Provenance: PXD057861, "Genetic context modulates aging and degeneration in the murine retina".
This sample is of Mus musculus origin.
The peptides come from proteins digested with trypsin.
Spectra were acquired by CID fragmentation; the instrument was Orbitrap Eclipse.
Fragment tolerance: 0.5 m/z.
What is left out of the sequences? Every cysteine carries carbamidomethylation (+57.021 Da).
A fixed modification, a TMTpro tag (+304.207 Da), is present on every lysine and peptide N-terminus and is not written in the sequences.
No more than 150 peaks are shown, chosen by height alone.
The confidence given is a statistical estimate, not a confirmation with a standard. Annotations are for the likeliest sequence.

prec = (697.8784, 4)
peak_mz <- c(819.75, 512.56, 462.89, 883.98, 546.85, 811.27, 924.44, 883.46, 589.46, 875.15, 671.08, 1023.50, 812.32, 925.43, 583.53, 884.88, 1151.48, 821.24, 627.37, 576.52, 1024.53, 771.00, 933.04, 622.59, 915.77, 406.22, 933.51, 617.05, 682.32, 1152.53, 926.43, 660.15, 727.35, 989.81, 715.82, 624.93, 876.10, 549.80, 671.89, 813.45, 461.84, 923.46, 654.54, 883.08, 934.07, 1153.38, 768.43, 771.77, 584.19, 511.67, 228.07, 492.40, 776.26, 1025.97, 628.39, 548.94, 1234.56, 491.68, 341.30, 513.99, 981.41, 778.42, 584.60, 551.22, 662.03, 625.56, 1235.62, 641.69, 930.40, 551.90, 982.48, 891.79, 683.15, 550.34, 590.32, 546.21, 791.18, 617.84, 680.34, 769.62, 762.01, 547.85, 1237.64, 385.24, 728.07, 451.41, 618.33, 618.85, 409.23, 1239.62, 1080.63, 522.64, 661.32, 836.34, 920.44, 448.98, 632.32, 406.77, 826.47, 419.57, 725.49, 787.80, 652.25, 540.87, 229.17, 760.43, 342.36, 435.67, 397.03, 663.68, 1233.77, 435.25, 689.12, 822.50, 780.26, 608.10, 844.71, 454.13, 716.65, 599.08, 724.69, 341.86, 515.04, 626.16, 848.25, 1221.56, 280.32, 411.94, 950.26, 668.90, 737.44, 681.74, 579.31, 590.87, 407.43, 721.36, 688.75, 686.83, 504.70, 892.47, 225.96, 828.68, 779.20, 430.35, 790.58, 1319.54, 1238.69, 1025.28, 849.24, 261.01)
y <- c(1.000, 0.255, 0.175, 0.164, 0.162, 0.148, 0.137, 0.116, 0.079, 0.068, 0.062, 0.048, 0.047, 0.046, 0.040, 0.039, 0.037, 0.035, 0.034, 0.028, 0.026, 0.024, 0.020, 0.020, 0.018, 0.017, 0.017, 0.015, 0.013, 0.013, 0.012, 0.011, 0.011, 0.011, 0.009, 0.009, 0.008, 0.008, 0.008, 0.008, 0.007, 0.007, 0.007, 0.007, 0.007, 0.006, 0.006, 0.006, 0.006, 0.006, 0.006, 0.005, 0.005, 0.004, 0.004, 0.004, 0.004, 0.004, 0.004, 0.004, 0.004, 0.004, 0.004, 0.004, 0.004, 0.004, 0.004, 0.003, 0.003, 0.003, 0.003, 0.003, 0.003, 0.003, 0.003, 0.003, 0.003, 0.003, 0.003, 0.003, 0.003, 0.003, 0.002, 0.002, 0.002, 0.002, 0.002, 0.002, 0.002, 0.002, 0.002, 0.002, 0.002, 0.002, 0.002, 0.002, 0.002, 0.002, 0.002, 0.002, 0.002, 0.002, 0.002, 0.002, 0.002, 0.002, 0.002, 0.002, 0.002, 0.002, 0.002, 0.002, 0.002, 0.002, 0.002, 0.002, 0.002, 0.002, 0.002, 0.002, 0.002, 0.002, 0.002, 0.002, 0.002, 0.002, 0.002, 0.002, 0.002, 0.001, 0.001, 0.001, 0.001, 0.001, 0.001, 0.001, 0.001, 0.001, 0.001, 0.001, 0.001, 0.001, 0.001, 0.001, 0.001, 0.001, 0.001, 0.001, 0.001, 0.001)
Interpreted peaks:
  627.37 y(8)++
  671.08 y(9)++ +S
  771.00 y(11)++ +SI
  819.75 y(12)++ +P
  546.85 y(12)+++
  883.98 y(13)++ +Q
  589.46 y(13)+++
  811.27 b(4)+
  924.44 b(5)+ +L
  462.89 b(5)++
  1023.50 b(6)+ +V
  512.56 b(6)++
  1151.48 b(7)+ +Q
  576.52 b(7)++
  812.32 b(4)+ M+1
  925.43 b(5)+ M+1
  1024.53 b(6)+ M+1
  1152.53 b(7)+ M+1
Peptide: DMMELVQPSISGVDLDKFR, firm, 99%
Chemical formula: C110[13C]14H204N26[15N]4O37S2
Theoretical neutral mass: 2787.4796 Da
Intensity explained: 75%
Source protein: Secretagogin (Scgn, Q91WD9)
Residues: 228-246
Order not shown by the fragments: D1-E4, S9-I10, G12-R19